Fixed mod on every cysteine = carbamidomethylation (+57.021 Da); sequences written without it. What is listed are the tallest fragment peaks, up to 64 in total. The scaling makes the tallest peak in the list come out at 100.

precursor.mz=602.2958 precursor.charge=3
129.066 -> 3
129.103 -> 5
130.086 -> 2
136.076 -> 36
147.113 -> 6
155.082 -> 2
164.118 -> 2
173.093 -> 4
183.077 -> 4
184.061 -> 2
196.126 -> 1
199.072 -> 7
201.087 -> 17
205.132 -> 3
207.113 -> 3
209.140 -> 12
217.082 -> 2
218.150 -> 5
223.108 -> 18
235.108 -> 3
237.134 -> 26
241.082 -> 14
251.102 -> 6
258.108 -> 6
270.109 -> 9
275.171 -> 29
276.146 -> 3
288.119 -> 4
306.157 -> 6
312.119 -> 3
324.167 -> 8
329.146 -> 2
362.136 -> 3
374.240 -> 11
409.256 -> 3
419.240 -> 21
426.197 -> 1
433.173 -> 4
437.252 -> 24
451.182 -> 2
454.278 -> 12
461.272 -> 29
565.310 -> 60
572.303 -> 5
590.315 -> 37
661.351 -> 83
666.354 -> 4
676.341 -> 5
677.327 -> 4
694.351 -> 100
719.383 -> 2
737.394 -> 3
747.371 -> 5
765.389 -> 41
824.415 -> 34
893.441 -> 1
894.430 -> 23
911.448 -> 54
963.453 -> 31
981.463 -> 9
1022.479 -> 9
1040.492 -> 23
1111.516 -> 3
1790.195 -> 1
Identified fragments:
int. GA 129.066
y1-H2O 129.103
y1-NH3 130.086
immonium Y 136.076
y1 147.113
int. EA-CO 173.093
int. EA-H2O 183.077
int. ES-H2O 199.072
int. EA 201.087
int. YA-CO 207.113
a2 209.140
int. ES 217.082
y2 218.150
int. SY-CO 223.108
int. YA 235.108
b2 237.134
int. SY 251.102
int. QE 258.108
int. AES-H2O 270.109
y3 275.171
int. AES 288.119
b3-H2O 306.157
b3 324.167
int. QEA 329.146
y4 374.240
a4 409.256
b4-H2O 419.240
b4 437.252
int. AESY 451.182
y5 461.272
b5 565.310
y6-H2O 572.303
y6 590.315
y7 661.351
a6 666.354
b6-H2O 676.341
b6-NH3 677.327
b6 694.351
a7 737.394
b7 765.389
y8 824.415
y9-H2O 893.441
b8 894.430
y9 911.448
b9-H2O 963.453
b9 981.463
y10-H2O 1022.479
y10 1040.492
Candidate peptides:
* HVSIQEAESYAESVGAK (confidence 99%)
Formula: C77H121N21O29
Theoretical neutral mass: 1803.8639 Da
Precursor error: +0.9 ppm
Matched intensity: 93%
Bonds covered: 15 of 16
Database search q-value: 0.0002
Measured neutral mass: 1803.866 Da

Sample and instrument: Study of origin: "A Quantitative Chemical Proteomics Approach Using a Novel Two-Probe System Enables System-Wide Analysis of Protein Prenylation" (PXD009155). Species in the dataset: Homo sapiens and Mus musculus. Digestion protease: trypsin. Measurements were performed with Q Exactive as the instrument.